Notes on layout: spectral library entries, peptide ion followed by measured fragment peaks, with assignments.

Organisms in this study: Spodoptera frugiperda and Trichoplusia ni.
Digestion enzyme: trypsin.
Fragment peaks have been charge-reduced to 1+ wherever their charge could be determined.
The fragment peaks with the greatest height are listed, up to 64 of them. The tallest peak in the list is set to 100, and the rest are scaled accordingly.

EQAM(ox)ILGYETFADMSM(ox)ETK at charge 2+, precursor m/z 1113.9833
120.08 6 imm F
129.07 9
129.10 8 y(1)-H2O
130.09 5 y(1)-NH3
136.08 10 imm Y
138.05 8
147.08 4
147.11 8 y(1)
169.13 5
175.12 8
197.13 5
202.05 7
219.08 29 int(AM(ox))
228.10 7
233.13 10 int(M(ox)I-CO)
240.10 26 b(2)-H2O
248.16 9 y(2)
258.11 11 b(2)
261.13 8 int(M(ox)I)
283.14 7
304.17 6
311.14 74 b(3)-H2O
329.15 18 b(3)
330.11 10
332.16 19 int(AM(ox)I)
347.14 5 int(QAM(ox))
359.20 5 y(3)-H2O
366.18 19
375.13 8
441.14 6
443.19 5
458.17 100 b(4)-H2O
460.24 6 y(4)-CH4SO
476.18 15 b(4)
479.26 10
524.24 8 y(4)
543.26 16
544.25 7
547.27 11 y(5)-CH4SO
561.27 6 a(5)
571.25 17 b(5)-H2O
589.27 9 b(5)
611.27 16 y(5)
638.35 5 b(6)-CH4SO
678.31 15 y(6)-CH4SO
742.31 17 y(6)
793.34 12 y(7)-CH4SO
857.34 11 y(7)
864.37 12 y(8)-CH4SO
928.37 12 y(8)
1011.44 11 y(9)-CH4SO
1075.45 7 y(9)
1176.50 14 y(10)
1239.63 15
1241.53 14 y(11)-CH4SO
1305.54 11 y(11)
1404.60 9 y(12)-CH4SO
1443.62 5
1461.62 46 y(13)-CH4SO
1468.60 6 y(12)
1525.62 27 y(13)
1574.70 19 y(14)-CH4SO
1638.71 6 y(14)
1639.66 5
Posterior probability: 99%